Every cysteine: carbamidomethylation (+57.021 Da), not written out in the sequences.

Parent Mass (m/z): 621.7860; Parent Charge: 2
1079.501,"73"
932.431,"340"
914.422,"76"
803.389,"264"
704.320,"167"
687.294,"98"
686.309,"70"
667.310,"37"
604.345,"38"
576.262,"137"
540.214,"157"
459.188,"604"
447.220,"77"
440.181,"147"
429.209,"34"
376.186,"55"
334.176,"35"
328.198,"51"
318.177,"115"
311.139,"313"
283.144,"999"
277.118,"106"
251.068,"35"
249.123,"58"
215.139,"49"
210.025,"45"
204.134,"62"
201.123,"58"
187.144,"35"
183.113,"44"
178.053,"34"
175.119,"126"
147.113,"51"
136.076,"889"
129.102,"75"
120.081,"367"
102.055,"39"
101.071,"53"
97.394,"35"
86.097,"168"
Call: YFEVQEENGK
Reliability: almost certain
Precursor mass error: +0.8 ppm; Explained intensity: 76%; Backbone bonds with an ion: 9 of 9; Taxon: Porites lobata; Neutral mass: 1241.557 Da
Fragment matches: 283.144 a(2), 136.076 imm. Y, 120.081 imm. F, 932.431 y(8), 311.139 b(2), 803.389 y(7), 704.320 y(6), 440.181 b(3), 576.262 y(5), 318.177 y(3), 277.118 FE internal, 687.294 y(6)-NH3, 447.220 y(4), 914.422 y(8)-H2O, 129.102 y(1)-H2O, 1079.501 y(9), 686.309 y(6)-H2O, 204.134 y(2), 249.123 FE-CO internal, 376.186 FEV internal, 101.071 imm. Q, 147.113 y(1), 102.055 imm. E, 667.310 b(5), 429.209 y(4)-H2O

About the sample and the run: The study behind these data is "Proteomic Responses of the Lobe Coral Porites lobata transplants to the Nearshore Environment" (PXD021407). The sample was obtained from Porites lobata. Digested with trypsin. How were the spectra acquired? On Q Exactive, using HCD.